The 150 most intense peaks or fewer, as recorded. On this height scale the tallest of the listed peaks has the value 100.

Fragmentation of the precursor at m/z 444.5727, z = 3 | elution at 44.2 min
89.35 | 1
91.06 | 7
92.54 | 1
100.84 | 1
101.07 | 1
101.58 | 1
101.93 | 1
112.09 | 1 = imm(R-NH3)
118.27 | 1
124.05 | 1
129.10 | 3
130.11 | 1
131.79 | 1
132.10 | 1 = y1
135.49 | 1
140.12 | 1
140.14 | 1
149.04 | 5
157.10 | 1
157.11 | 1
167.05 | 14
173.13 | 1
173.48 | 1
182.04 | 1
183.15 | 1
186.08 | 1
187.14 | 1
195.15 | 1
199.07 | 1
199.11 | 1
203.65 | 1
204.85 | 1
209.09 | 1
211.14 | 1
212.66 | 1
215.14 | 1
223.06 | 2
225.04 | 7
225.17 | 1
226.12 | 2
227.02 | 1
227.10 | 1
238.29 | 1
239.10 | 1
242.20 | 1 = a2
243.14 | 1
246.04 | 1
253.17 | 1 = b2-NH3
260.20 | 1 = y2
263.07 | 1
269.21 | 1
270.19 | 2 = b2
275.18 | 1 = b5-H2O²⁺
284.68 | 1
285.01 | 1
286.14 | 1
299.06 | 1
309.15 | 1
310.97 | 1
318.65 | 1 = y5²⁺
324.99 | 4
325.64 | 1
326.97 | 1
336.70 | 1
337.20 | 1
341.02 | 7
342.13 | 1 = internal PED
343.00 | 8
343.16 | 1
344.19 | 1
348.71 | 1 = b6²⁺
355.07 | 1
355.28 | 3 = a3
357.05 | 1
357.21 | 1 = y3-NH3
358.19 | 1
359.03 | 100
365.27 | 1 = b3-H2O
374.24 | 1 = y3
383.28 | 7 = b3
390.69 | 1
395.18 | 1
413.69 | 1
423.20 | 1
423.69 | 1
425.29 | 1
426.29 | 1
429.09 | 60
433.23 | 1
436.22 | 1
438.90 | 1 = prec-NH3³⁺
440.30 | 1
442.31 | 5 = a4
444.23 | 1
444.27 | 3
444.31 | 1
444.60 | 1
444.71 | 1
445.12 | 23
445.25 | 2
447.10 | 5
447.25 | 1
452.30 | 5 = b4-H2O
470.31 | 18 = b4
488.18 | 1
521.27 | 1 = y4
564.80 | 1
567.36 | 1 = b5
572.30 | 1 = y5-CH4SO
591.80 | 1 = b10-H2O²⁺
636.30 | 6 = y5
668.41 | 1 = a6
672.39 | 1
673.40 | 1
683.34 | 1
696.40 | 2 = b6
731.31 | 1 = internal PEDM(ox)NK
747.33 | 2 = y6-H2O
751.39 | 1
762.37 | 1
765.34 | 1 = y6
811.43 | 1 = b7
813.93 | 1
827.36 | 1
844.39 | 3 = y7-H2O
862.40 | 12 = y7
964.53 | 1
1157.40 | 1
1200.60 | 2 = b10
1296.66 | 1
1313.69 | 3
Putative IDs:
1. RLLSPEDM(ox)NKL [99%]
Molecular formula: C56H98N16O19S
Mass error: +3.6 ppm
Share of listed intensity explained: 22%
Bond coverage: 9 of 10
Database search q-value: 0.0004
Protein: Zinc finger protein 618 (ZNF618, Q5T7W0)
Position in protein: 936-946
Protein's organism: Homo sapiens
Precursor neutral mass: 1330.696 Da

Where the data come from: The sample was sourced from Homo sapiens. The sample: run type: fraction series; strain: SK-N-MC expressing HLA-A*02:01; material: cells; health: Ewing sarcoma; treatment: untreated; extract: HLA class I peptides (bb7.2 immunoprecipitation); fraction: 2. Proteolytic digestion was not part of the sample preparation. Spectra were acquired on Orbitrap Fusion.